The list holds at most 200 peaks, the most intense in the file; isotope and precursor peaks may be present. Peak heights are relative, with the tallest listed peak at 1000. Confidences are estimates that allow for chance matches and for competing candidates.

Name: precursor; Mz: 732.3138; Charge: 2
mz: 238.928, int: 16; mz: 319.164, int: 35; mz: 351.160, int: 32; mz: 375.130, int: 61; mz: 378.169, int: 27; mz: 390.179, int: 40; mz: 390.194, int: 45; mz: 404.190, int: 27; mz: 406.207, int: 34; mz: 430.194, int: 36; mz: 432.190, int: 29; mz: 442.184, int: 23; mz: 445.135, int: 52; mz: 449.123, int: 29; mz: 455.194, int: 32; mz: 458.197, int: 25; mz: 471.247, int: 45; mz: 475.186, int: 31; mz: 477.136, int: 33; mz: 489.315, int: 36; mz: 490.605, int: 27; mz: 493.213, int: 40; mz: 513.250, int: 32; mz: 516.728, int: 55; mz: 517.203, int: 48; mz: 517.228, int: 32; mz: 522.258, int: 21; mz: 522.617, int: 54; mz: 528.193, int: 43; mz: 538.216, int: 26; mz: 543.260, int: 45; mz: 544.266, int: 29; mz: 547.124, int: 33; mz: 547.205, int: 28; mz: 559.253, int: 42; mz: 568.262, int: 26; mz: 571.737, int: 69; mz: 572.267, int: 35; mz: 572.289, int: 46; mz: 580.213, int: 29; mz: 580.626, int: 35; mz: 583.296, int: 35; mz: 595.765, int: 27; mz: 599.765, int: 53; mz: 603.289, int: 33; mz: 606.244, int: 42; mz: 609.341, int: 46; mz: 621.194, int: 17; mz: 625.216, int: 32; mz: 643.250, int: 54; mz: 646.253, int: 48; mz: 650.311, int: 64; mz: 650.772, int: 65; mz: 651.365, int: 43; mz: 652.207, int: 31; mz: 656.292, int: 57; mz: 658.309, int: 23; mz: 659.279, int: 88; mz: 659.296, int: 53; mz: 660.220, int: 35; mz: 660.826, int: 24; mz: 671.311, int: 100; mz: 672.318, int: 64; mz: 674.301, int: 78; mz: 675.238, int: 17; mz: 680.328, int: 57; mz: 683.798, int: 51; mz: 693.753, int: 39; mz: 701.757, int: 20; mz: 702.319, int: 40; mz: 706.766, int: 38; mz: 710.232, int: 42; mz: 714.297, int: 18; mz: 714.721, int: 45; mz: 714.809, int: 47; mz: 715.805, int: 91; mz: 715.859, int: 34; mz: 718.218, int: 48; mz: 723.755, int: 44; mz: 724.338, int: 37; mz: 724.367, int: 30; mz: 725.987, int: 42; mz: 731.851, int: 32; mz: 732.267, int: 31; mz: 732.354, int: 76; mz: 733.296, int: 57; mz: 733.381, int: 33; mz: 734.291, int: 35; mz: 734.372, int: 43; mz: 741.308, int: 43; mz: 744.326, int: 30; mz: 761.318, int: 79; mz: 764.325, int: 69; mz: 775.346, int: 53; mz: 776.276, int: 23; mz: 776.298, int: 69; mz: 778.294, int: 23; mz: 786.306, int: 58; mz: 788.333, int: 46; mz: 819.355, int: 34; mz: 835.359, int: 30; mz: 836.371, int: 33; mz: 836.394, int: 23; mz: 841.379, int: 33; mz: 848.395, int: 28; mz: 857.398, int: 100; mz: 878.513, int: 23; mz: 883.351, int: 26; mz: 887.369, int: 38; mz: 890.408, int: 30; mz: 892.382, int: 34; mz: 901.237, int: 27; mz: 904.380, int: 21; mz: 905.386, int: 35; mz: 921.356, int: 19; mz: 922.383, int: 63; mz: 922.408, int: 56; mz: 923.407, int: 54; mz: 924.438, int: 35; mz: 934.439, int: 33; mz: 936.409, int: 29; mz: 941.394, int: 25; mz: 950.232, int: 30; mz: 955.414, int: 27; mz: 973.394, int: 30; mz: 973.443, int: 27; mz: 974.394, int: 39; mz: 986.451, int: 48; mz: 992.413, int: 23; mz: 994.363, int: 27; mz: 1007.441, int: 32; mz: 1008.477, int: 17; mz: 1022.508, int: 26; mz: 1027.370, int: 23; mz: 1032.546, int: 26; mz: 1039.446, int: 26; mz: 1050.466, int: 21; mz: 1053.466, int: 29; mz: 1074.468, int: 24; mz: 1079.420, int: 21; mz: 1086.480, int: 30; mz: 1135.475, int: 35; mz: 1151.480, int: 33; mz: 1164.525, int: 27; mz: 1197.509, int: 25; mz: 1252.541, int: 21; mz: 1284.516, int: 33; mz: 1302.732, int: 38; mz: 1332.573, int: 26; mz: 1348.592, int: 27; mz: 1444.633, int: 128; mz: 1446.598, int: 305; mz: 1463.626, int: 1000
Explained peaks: 378.17 is b3, 406.21 is y4, 475.19 is b4-H2O, 543.26 is y5, 544.27 is y5 iso1, 671.31 is y6, 672.32 is y6 iso1, 776.30 is b6-NH3, 857.40 is y7, 921.36 is b7, 1086.48 is y9, 1197.51 is y10-H2O, 1463.63 is precursor
Suggested sequence: FTEDNWQHSSGR
Match confidence: 60%
Precursor neutral mass: 1462.613 Da

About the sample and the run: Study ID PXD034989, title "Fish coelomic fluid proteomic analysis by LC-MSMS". The sample was digested using trypsin. Recorded on timsTOF Pro.